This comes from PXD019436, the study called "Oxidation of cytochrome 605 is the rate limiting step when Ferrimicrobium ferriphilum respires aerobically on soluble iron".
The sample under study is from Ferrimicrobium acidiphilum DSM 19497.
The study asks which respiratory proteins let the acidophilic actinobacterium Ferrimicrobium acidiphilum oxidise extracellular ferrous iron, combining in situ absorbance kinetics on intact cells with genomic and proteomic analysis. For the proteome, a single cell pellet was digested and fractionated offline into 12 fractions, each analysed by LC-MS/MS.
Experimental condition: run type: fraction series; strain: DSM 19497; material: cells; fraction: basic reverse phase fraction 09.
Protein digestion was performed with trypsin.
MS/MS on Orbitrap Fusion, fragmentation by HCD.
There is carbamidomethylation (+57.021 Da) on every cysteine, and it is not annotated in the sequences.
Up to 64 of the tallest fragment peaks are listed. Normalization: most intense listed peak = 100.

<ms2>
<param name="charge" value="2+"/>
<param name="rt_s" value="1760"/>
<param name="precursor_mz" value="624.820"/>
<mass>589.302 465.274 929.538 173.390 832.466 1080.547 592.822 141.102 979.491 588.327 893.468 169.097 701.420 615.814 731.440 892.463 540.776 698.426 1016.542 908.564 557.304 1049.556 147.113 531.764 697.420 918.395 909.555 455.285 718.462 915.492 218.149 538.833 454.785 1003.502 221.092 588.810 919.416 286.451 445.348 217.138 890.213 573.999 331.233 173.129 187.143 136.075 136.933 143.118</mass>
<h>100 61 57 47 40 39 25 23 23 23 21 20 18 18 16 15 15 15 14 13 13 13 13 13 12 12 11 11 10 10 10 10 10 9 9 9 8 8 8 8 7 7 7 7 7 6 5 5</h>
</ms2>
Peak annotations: 147.113: y1, 218.149: y2, 331.233: y3, 588.327: y5, 701.420: y6, 832.466: y7, 979.491: y8, 1080.547: y9, 540.776: y9++, 589.302: y10++, 169.097: b2, 918.395: b8, 915.492: y8-CH4SO, 1016.542: y9-CH4SO, 531.764: y9-H2O++, 557.304: y10-CH4SO++, 141.102: a2, 592.822: parent-CH4SO++, 615.814: parent-H2O++
Peptide call: APTM[Oxidation]MIQELAK
Estimated confidence: almost certain
Modified residues: oxidation on M4
Molecular formula: C53H93N13O17S2
Calculated monoisotopic mass: 1247.6254 Da
Matched intensity: 51%
Bond coverage: 9 of 10
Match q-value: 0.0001
Observed mass: 1247.625 Da
Stretches of unproven order: Q7-E8